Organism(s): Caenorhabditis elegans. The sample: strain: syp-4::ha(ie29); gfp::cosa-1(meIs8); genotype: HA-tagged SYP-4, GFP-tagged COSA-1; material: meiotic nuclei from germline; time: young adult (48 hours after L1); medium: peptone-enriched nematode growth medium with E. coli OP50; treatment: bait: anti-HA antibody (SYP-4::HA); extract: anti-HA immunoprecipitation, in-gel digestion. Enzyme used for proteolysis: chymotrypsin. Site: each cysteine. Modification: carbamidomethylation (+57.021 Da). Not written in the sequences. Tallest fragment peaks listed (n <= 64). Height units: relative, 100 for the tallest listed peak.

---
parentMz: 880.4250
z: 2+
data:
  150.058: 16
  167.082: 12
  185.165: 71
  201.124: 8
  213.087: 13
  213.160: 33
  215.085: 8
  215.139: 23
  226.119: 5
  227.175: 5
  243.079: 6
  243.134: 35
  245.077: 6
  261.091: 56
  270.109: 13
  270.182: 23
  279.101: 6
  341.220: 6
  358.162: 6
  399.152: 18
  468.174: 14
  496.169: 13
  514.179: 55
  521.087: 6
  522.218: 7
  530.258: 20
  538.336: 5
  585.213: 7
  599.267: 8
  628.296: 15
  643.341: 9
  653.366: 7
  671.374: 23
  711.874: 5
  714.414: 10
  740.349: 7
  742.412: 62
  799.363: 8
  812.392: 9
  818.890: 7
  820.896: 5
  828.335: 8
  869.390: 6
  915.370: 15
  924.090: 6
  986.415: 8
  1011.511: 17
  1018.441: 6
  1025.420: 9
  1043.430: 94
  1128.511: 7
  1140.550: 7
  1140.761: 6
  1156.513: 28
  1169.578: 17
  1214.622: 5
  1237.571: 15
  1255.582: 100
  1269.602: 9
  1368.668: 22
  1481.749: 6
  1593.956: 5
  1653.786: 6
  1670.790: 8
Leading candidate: VLGASKDAPGDEDILEM (confidence 0.99)
Modifications: none
Chemical formula: C74H122N18O29S
Monoisotopic mass: 1758.8346 Da
Share of listed intensity explained: 62%
Backbone bonds with an ion: 11 of 16
From protein: Guanyl-specific ribonuclease pgl-1 (pgl-1, Q9TZQ3)
Location: 47-63
Fragment assignments: 150.058 y1; 185.165 a2; 213.160 b2; 215.139 internal LE-CO; 226.119 internal APG; 227.175 internal IL; 243.134 internal LE; 245.077 internal DE; 261.091 y2-H2O; 270.109 internal PGD; 270.182 b3; 279.101 y2; 341.220 b4; 358.162 internal EDI; 399.152 internal PGDE; 514.179 internal PGDED; 538.336 b6-H2O; 628.296 b13^2; 653.366 b7-H2O; 671.374 b7; 714.414 a8; 742.412 b8; 1011.511 b11; 1018.441 y9; 1140.550 b12; 1237.571 b13-H2O; 1255.582 b13; 1368.668 b14; 1481.749 b15